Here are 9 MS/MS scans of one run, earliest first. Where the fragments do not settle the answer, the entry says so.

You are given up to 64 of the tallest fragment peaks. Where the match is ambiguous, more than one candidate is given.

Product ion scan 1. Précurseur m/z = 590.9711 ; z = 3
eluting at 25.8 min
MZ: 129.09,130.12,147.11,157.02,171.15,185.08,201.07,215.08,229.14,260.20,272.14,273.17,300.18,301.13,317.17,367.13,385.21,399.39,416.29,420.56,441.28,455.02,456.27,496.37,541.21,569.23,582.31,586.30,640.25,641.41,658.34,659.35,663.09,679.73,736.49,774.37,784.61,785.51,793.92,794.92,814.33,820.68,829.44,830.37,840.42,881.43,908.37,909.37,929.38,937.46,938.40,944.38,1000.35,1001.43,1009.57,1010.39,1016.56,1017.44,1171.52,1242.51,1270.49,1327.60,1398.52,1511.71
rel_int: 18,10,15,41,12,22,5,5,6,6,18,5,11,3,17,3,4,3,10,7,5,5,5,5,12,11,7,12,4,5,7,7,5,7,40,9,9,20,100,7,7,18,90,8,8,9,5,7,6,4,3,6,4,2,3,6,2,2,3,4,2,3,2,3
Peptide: LADLRGQNEDQN[Deamidated]VGIK
Probability correct: 0.50
Other candidates: LADLRGQNEDQ[Deamidated]NVGIK, 0.25; LADLRGQN[Deamidated]EDQNVGIK, 0.15
The peaks do not settle the modification site.
Fragment assignments for the leading candidate:
793.92  y14(2+)
829.44  y15(2+)
157.02  a2
736.49  y13(2+)
185.08  b2
820.68  y15-18(2+) or y15-17(2+)
272.14  a3
129.09  y1-18
317.17  y3
147.11  y1
569.23  b5
300.18  b3 or y3-17
416.29  y4
774.37  y7
840.42  a8
659.35  y6
679.73  y12(2+)
260.20  y2
641.41  y6-18
385.21  a4
1511.71  b14
1017.44  y9

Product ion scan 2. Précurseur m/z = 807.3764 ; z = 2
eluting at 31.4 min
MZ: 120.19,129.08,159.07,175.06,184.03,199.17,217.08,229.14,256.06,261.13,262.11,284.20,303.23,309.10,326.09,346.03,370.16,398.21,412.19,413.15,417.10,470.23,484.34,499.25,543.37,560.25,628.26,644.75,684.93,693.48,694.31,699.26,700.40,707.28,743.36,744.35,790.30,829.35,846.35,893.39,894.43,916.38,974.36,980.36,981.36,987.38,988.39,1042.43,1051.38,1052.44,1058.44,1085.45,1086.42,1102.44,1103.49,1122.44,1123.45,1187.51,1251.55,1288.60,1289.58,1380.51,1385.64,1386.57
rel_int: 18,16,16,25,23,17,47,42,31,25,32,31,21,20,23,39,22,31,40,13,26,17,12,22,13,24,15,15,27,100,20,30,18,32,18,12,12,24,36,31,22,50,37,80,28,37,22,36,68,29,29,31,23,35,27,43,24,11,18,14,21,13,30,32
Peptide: [Carbamyl]-ANPWQQFAETHNK
Probability correct: 0.70
Fragment assignments:
693.48  y11(2+)
229.14  b2
974.36  y8
846.35  y7
1102.44  y9
1386.57  y11+i
398.21  y3
1085.45  y9-17
699.26  y6
1385.64  y11
1103.49  y9+i
261.13  y2
829.35  y7-17
326.09  b3
1086.42  y9-17+i
499.25  y4
309.10  b3-17
700.40  y6+i
159.07  Imm-W
129.08  y1-18
644.75  y10(2+)
628.26  y5
1288.60  y10

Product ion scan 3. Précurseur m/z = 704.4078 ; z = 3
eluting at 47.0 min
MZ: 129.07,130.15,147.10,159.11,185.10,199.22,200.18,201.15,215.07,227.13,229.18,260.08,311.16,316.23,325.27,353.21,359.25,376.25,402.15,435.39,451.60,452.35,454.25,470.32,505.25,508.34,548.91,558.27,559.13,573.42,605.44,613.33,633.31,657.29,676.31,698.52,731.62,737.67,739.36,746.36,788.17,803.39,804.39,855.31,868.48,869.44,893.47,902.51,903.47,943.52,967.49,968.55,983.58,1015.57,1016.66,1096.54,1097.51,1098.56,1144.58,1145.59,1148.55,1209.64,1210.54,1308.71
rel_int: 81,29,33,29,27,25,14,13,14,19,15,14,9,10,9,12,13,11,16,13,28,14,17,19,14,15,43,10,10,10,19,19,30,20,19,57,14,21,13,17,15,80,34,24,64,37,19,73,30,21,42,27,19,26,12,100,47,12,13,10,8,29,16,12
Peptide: [Acetyl]-GIIKVGEEVEIVGIKETQK
Probability correct: 0.45
Fragment assignments:
1096.54  b10
129.07  y1-18
803.39  y7
902.51  y8
868.48  b8 or b16(2+)
698.52  p-18(3+)
1097.51  b10+i
548.91  b10(2+)
967.49  b9
804.39  y7+i
147.10  y1
633.31  y5
903.47  y8+i
1209.64  b11
968.55  b9+i
185.10  a2
1015.57  y9
613.33  y11-18(2+) or b17(3+)
893.47  y16(2+)
605.44  b11(2+)
454.25  b4
746.36  y6
402.15  y7(2+)
1210.54  b11+i
508.34  y9(2+)
505.25  y4
1144.58  y10
739.36  b7
1308.71  b12
1016.66  y9+i
376.25  y3
1145.59  y10+i

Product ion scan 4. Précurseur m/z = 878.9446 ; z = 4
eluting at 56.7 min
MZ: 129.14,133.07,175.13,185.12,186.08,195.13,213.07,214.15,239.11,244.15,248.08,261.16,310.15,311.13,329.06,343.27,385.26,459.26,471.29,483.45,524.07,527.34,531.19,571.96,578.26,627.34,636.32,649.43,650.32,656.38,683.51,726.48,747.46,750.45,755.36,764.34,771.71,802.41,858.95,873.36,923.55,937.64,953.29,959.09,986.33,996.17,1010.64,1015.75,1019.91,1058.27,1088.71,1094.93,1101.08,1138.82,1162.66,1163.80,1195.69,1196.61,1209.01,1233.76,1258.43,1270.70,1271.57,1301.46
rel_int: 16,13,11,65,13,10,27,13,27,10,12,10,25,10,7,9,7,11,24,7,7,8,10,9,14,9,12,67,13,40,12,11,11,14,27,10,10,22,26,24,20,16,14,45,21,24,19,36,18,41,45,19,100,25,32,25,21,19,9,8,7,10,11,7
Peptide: ALLQMVFDESHQILALSESQDPSSALNKGEPR with an M+2 precursor
Probability correct: 0.25
Fragment assignments:
185.12  b2
1058.27  y10
656.38  b6
578.26  y11(2+)
636.32  b11(2+) or y12(2+)
175.13  y1
1271.57  b11
1270.70  y12 or b23(2+)
329.06  b6(2+)

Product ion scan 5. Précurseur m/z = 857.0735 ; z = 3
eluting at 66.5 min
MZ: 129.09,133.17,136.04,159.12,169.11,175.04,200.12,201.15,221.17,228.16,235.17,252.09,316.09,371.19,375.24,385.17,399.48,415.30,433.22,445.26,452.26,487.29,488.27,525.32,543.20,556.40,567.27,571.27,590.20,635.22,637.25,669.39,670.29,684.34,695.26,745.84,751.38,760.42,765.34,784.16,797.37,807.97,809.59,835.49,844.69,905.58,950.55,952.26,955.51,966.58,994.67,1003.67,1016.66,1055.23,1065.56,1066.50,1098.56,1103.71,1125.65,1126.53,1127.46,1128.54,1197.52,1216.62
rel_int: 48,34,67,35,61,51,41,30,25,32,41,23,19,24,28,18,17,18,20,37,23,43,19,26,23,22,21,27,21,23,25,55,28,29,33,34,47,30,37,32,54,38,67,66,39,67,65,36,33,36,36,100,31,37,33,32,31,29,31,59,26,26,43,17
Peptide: FGIDM[Oxidation]NTDHTLEEVGKQFDVTR with an M+1 precursor
Probability correct: 0.90
Fragment assignments:
950.55  y8
175.04  y1
751.38  b13-18(2+) or y19(3+)
1197.52  b21(2+)
807.97  y21(3+)
765.34  y6
966.58  b17(2+)
760.42  b13(2+)
375.24  y3
525.32  y9(2+)
637.25  y5
433.22  b4
415.30  b4-18

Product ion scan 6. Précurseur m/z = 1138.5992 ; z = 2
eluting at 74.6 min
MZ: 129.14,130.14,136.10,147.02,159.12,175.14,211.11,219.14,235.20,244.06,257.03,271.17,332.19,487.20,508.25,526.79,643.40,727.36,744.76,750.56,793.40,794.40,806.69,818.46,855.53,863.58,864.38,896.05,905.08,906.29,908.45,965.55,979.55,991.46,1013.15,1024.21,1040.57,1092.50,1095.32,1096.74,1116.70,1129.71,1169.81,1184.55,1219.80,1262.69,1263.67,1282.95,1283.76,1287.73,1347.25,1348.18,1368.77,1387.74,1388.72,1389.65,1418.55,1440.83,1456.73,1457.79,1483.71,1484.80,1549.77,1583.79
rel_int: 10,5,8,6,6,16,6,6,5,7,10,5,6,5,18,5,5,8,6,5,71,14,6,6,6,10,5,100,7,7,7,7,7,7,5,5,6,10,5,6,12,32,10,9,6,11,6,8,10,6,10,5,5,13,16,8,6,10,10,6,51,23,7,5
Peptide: VTAVDAK[Acetyl]GATVELADGVEGYLR
Probability correct: 0.35
Fragment assignments:
896.05  y17(2+)
793.40  y7
1483.71  b15
1129.71  p-18(2+)
1484.80  b15+i
508.25  y4
175.14  y1
794.40  y7+i
1092.50  y10
1184.55  b12
727.36  b7
136.10  Imm-Y
908.45  y8
244.06  a3
979.55  y9
1549.77  y15
855.53  b9
271.17  y2-17
1368.77  b14

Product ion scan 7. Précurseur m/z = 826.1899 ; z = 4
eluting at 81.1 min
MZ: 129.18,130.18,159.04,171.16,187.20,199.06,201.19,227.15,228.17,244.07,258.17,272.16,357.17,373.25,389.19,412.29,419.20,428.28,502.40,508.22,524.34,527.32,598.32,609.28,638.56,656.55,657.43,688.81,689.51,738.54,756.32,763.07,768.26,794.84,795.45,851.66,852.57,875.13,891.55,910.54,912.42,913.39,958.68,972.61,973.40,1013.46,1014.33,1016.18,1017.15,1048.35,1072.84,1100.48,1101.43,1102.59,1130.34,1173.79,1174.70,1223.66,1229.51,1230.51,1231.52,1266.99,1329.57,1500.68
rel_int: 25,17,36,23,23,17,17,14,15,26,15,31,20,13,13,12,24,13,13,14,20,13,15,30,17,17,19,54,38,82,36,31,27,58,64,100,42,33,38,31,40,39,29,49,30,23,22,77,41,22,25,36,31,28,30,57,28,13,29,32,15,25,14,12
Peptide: VALQDAGLSVSDIDDVILVGGQTRMPM[Oxidation]VQKK with an M+2 precursor
Probability correct: 0.55
Other candidates: VALQDAGLSVSDIDDVILVGGQTRM[Oxidation]PMVQKK with an M+2 precursor, 0.45
The peaks do not settle the modification site.
Fragment assignments for the leading candidate:
851.66  y15(2+)
738.54  y13(2+)
1016.18  y18(2+)
794.84  y14(2+)
1173.79  y21(2+)
688.81  y12(2+)
1130.34  y20(2+)
958.68  y17(2+)
768.26  b8
1072.84  y19(2+)
1266.99  y23(2+)
171.16  b2
598.32  b6
258.17  y2-17
502.40  y4
428.28  b9(2+)
527.32  b5
412.29  b4

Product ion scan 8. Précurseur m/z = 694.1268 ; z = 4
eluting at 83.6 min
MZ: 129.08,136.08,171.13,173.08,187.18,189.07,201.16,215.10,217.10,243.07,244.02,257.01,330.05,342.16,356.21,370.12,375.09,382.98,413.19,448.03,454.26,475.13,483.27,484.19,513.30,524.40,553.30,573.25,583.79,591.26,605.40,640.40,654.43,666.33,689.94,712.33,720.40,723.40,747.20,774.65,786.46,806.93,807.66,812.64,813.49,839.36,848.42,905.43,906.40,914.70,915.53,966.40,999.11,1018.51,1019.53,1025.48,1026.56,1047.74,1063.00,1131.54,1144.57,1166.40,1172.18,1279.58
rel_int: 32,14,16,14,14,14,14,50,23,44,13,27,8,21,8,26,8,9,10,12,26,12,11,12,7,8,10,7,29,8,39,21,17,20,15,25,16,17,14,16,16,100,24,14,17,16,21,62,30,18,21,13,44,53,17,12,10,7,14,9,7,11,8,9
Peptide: ELLPPVALLEKFPATEN[Deamidated]AANTVAHAR
Probability correct: 0.80
Other candidates: ELLPPVALLEKFPATENAAN[Deamidated]TVAHAR, 0.15
The peaks do not settle the modification site.
Fragment assignments for the leading candidate:
806.93  y23(3+)
905.43  y17-18(2+)
1018.51  y19-18(2+)
215.10  a2
243.07  b2
454.26  y4
712.33  y14(2+)
914.70  y17(2+)
654.43  y6
839.36  y8
720.40  b7
774.65  y22(3+)
689.94  p-18(4+)
1063.00  y20(2+)
1025.48  y10
553.30  y5
1026.56  y10+i
382.98  y3
524.40  y15(3+)
356.21  b3
1047.74  a10
513.30  y10(2+)

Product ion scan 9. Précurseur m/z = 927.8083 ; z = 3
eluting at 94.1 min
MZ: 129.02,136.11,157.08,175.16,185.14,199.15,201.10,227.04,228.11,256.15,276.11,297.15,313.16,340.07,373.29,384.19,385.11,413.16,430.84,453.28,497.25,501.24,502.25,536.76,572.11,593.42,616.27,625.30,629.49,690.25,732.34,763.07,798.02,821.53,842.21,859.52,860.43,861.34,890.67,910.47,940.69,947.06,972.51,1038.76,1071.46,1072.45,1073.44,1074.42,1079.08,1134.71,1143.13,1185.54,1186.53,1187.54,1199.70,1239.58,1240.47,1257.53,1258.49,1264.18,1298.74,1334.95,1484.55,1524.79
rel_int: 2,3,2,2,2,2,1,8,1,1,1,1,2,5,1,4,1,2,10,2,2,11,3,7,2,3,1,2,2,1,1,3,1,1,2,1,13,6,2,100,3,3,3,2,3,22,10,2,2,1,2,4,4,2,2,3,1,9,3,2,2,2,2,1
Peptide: SPAGAIQFEAVDAPEIIPDPFDPSK[Acetyl]K
Probability correct: 0.85
Fragment assignments:
1072.45  y9
860.43  y7
501.24  y4
1073.44  y9+i
430.84  y7(2+)
1257.53  b13
536.76  y9(2+)
861.34  y7+i
384.19  b5
1186.53  b12
1185.54  y10
972.51  b10
1258.49  b13+i
1071.46  b11
593.42  y10(2+)
502.25  y4+i
1239.58  b13-18
763.07  y13(2+)
1143.13  y20(2+)
1199.70  y21(2+)
497.25  b6
629.49  b13(2+)
185.14  b2
1298.74  y11
625.30  b7
1187.54  b12+i
1240.47  b13-18+i
385.11  b5+i

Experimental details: Enzyme: trypsin. Instrument used: Orbitrap Fusion. Fragmentation used: HCD. The fragment scans are low resolution (about ±0.5 m/z).